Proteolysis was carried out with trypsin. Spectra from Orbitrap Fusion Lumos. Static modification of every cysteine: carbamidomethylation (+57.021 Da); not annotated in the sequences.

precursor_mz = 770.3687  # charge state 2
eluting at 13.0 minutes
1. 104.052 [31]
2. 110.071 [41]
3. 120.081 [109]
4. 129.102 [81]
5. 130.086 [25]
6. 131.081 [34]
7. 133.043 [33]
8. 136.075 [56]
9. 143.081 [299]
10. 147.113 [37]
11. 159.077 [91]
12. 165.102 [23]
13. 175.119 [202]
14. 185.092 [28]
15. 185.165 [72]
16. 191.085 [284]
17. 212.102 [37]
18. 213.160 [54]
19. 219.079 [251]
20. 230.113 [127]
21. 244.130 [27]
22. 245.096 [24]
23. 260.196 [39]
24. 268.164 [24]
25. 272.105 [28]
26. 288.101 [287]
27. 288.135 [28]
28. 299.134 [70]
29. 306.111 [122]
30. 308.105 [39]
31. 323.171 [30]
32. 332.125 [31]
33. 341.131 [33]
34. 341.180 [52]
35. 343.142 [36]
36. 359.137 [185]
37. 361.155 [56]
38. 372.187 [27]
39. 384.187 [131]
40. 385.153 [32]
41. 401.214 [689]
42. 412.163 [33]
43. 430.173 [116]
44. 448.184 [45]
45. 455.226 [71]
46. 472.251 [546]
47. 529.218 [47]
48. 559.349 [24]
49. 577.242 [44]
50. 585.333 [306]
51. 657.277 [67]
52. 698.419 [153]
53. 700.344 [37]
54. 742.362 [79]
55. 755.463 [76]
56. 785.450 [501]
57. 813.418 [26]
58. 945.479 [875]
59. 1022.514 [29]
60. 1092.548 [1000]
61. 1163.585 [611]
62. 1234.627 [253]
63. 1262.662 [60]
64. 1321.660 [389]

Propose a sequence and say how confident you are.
{"SMSAAFCSLLAPER": "99%"}

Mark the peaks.
- imm. M, 104.052
- imm. F, 120.081
- int(SA-CO), 131.081
- imm. C(cam), 133.043
- int(AA), 143.081
- int(SA), 159.077
- y1, 175.119
- a2, 191.085
- int(SAA-H2O), 212.102
- b2, 219.079
- int(SAA), 230.113
- b3-H2O, 288.101
- b3, 306.111
- int(FC), 308.105
- int(CSL-H2O), 343.142
- b4-H2O, 359.137
- int(CSL), 361.155
- y3-NH3, 384.187
- y3, 401.214
- b5-H2O, 430.173
- b5, 448.184
- y4-NH3, 455.226
- y4, 472.251
- b6-H2O, 577.242
- y5, 585.333
- y6, 698.419
- y7, 785.450
- y8, 945.479
- y9, 1092.548
- y10, 1163.585
- y11, 1234.627
- y12, 1321.660

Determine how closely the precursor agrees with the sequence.
Expected m/z 770.3683; deviation +0.5 ppm.

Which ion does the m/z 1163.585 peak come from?
At m/z 1163.585 the ion is y10, which denotes the last 10 residues (AFCSLLAPER), charge 1+.

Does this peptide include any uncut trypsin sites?
None were missed.

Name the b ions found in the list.
b2, b3 and b5.